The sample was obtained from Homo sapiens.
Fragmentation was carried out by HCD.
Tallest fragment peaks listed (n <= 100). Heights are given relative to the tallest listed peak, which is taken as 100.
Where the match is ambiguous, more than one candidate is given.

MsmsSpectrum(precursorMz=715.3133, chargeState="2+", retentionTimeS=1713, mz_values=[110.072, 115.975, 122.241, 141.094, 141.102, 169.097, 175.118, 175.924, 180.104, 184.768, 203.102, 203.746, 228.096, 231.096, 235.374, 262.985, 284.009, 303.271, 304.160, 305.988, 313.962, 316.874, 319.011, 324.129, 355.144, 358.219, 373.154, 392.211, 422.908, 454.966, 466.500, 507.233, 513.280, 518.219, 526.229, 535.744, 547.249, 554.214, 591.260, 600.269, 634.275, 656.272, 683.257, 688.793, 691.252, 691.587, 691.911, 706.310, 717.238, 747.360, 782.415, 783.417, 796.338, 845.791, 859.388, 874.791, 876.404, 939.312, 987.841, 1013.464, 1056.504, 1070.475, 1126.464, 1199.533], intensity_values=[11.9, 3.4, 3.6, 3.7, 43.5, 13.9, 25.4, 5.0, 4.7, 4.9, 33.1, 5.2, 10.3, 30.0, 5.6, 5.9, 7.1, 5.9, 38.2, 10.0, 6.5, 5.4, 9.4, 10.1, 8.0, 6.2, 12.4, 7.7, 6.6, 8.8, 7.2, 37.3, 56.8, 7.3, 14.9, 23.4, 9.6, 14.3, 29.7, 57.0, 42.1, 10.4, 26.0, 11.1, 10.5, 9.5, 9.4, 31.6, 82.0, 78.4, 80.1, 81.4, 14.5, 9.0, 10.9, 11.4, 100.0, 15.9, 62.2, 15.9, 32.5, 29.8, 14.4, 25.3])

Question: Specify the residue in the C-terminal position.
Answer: Arginine, i.e. R.

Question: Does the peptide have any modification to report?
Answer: Yes, modified as follows: deamidation on Q3.

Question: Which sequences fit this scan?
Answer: TEQ[Deamidated]GHELSNEER
Confidence in the match: 99%
Next best: none

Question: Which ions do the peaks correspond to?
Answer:
110.072 → Imm-H
175.118 → y1
203.102 → a2
231.096 → b2
304.160 → y2
324.129 → int Q[Deamidated]GH
507.233 → y8++
535.744 → y9++
547.249 → y4
554.214 → b5
591.260 → y10-H2O++
600.269 → y10++
634.275 → y5
656.272 → y11-NH3++
683.257 → b6
706.310 → prec-H2O++
747.360 → y6
796.338 → b7
859.388 → y7-NH3
876.404 → y7
1013.464 → y8
1070.475 → y9
1126.464 → b10
1199.533 → y10

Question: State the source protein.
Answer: 14-3-3 protein beta/alpha (YWHAB, P31946), residues 32 to 43.

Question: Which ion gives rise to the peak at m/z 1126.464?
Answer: The signal at m/z 1126.464 is annotated b10: the first 10 residues (TEQGHELSNE), charge 1+.

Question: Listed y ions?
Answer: y1, y2, y4, y5, y6, y7, y8, y9 and y10.

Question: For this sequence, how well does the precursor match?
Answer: Theory gives m/z 715.3131; the error is then +0.2 ppm.